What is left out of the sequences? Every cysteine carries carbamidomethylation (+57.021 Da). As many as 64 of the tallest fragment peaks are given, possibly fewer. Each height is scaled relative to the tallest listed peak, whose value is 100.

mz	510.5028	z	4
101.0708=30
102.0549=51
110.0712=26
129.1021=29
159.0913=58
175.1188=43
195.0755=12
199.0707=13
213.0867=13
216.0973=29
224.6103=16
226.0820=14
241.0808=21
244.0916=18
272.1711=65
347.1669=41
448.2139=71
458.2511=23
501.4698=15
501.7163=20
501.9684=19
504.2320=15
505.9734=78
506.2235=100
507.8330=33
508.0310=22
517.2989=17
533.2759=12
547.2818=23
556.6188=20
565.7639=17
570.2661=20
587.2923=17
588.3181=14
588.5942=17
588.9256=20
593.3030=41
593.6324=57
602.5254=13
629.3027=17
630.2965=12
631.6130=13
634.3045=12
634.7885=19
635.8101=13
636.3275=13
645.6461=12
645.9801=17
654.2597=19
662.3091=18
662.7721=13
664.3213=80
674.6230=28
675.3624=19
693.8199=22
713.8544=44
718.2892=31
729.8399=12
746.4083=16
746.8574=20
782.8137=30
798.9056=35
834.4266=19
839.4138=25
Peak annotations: {"175.1188": "y1 +R", "347.1669": "y3 +GD", "448.2139": "y4 +T", "224.6103": "y4^2+", "547.2818": "y5 +V", "662.3091": "y6 +D", "635.8101": "y11^2+", "664.3213": "y12^2+ +G", "713.8544": "y13^2+ +V", "798.9056": "y15^2+ +GL", "834.4266": "y16^2+ +A", "556.6188": "y16^3+", "244.0916": "b2 +NE", "746.8574": "b14^2+", "226.0820": "b2-H2O", "216.0973": "a2", "101.0708": "Q immonium", "102.0549": "E immonium", "110.0712": "H immonium"}
Top hit: NEQAGLVGHRDVTDVTGDR - 0.99
Mods: none
Precursor mass error: -0.3 ppm
Matched intensity: 35%
Observed mass: 2037.982 Da
Residues the ladder does not order: N1-E2, G5-L6, H9-T13, G17-D18

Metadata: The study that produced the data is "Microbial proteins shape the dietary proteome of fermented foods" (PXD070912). Conditions of this sample: material: tempeh; extract: SDS lysate, S-Trap tryptic peptides. Proteins were subjected to digestion with trypsin. Acquisition: HCD on Orbitrap Exploris 480.